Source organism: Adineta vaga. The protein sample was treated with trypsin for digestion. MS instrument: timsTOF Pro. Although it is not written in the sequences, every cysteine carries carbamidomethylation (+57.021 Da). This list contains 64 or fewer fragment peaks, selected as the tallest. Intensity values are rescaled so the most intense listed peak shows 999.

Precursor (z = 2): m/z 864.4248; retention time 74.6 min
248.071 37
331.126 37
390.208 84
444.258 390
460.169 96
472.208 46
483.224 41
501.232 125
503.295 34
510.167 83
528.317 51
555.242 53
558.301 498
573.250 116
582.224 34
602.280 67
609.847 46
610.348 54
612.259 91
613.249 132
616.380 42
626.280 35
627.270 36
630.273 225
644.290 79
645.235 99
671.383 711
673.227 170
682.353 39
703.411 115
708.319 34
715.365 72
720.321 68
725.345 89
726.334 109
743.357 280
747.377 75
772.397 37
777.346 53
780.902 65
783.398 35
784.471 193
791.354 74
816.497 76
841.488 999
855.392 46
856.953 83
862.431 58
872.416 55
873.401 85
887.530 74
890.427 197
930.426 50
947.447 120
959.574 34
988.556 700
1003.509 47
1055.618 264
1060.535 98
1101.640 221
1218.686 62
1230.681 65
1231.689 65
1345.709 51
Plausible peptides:
#1 YAN[+0.9840]CYPAALSLIASGR - fairly high, 90%
Mods: deamidation on N3
Mass error: +0.1 ppm
Cleavages seen: 9 of 15
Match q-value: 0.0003
Measured neutral mass: 1726.835 Da
Identified fragments:
  390.208 y(4)+
  503.295 y(5)+
  616.380 y(6)+
  703.411 y(7)+
  816.497 y(8)+
  887.530 y(9)+
  1055.618 y(11)+
  528.317 y(11)++
  1218.686 y(12)+
  609.847 y(12)++
  747.377 y(14)++
  510.167 b(4)+
  673.227 b(5)+
  645.235 a(5)+
  610.348 y(12)++ M+1